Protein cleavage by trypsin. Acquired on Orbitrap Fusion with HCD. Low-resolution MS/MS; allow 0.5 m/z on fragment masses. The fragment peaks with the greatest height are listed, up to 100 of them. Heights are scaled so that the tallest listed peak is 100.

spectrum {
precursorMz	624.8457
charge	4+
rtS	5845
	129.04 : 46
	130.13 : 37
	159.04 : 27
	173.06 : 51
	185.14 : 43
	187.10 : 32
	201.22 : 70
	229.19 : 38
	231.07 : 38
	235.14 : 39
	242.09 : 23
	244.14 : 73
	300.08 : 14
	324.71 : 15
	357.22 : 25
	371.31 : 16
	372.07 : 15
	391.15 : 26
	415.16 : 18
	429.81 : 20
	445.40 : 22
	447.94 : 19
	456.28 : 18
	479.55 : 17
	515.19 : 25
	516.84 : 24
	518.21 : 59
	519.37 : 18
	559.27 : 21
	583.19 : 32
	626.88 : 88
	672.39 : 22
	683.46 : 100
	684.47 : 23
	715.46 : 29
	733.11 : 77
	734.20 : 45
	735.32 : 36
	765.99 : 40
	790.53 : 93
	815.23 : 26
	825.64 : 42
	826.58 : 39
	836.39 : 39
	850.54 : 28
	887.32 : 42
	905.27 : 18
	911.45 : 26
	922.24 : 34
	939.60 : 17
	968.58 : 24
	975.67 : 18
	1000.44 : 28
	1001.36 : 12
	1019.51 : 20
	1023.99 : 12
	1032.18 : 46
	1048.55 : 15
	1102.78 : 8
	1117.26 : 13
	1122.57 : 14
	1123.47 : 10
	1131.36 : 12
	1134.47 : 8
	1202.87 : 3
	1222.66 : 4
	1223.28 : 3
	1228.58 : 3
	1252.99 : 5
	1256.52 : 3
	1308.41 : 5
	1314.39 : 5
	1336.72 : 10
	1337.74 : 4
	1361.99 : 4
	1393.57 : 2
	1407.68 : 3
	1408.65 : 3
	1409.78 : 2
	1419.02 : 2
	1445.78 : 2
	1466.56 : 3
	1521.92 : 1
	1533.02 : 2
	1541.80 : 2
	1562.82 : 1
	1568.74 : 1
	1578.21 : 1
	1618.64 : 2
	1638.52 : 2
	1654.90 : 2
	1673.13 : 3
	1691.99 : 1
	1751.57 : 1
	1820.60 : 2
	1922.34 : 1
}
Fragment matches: 129.04 = y1-H2O, 173.06 = a2, 201.22 = b2, 244.14 = y2, 391.15 = y3, 456.28 = y12+++, 516.84 = b10++, 559.27 = y5-H2O, 626.88 = y11++, 683.46 = y12++, 715.46 = b7-H2O, 733.11 = y13++, 790.53 = y14++, 825.64 = y7 or y15++, 836.39 = b16++, 911.45 = y17++, 1131.36 = b11
Call: ISPHQLGLADVLSALRFTGEFPK
Chance of being right: 0.99
Mods: none
Elemental formula: C115H182N30O32
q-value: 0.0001